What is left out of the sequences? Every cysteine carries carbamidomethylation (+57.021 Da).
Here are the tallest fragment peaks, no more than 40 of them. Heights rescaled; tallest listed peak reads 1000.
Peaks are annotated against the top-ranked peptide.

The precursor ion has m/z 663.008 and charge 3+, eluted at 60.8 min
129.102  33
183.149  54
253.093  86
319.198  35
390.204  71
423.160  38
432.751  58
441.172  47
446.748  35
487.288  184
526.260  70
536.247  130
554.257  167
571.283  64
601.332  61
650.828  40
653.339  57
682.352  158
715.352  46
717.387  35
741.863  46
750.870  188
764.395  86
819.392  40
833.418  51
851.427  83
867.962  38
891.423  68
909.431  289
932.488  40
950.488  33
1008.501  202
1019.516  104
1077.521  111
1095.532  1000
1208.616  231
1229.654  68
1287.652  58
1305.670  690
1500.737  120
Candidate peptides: none found

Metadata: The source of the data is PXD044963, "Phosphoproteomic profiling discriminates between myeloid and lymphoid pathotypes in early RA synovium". The sample is from Homo sapiens. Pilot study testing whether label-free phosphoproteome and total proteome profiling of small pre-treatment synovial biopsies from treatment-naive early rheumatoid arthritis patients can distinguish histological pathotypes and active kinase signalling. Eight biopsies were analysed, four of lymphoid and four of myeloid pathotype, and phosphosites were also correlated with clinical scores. Sample conditions: material: synovial tissue biopsy; clinical group: rheumatoid arthritis, lymphoid pathotype; treatment: none (treatment-naive); extract: total proteome. The proteins had been digested by trypsin. MS/MS acquired on Q Exactive.